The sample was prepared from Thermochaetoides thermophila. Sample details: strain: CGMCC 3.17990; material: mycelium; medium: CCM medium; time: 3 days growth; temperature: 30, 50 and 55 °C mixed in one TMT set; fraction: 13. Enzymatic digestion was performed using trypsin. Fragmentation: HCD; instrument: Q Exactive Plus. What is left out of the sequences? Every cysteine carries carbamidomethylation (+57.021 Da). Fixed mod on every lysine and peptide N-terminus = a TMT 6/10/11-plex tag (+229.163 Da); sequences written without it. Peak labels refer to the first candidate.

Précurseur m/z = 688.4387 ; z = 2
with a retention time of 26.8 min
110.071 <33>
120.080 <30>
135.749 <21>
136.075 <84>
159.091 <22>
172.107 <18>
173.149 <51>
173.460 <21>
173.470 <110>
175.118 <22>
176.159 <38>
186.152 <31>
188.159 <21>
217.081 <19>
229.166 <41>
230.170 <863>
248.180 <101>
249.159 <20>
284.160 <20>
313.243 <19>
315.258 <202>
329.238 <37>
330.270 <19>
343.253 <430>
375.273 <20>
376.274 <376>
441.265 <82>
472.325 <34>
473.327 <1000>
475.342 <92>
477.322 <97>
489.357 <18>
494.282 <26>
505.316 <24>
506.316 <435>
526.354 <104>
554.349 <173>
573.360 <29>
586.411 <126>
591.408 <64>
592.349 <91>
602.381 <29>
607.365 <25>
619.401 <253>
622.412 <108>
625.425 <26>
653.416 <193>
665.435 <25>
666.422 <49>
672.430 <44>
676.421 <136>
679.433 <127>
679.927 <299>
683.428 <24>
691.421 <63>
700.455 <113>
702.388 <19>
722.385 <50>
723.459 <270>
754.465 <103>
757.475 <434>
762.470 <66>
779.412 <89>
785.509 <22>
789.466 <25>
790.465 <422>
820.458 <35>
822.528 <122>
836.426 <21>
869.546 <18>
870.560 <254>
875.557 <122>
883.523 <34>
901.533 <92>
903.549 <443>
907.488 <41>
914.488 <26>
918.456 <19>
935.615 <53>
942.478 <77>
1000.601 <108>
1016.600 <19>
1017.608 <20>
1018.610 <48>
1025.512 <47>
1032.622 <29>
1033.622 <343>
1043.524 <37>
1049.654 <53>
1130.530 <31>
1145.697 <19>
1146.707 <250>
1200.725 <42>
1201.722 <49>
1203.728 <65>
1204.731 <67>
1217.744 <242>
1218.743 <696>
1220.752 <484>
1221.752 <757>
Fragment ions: 136.075 [immonium Y], 230.170 [tag ion], 315.258 [a1], 343.253 [b1], 376.274 [y1], 473.327 [y2], 506.316 [b2], 586.411 [y3], 591.408 [a3], 619.401 [b3], 676.421 [b4], 679.433 [prec-H2O(2+)], 679.927 [prec-NH3(2+)], 683.428 [y4-NH3], 700.455 [y4], 757.475 [y5], 762.470 [a5], 790.465 [b5], 870.560 [y6], 875.557 [a6], 903.549 [b6], 1000.601 [b7], 1016.600 [y7-NH3], 1017.608 [y7-NH3 13C], 1033.622 [y7]
Peptide: LYLGNLPK
Estimated probability: 99%
PTMs: only the fixed ones
Elemental formula: C60[13C]8H112N12[15N]2O15
Precursor error: -0.9 ppm
Bond coverage: 7 of 7
Source protein: Splicing factor srp2-like protein (CTHT_0043780, G0S8X5)
Protein positions: 10-17
Precursor neutral mass: 1374.863 Da
Probably co-isolated: TYLDGYTLSEVDTK [z=3] - 477.322 [y2], 494.282 [b2], 592.349 [y3], 607.365 [b3], 691.421 [y4], 779.412 [b5], 820.458 [y5], 907.488 [y6], 942.478 [b6], 1043.524 [b7]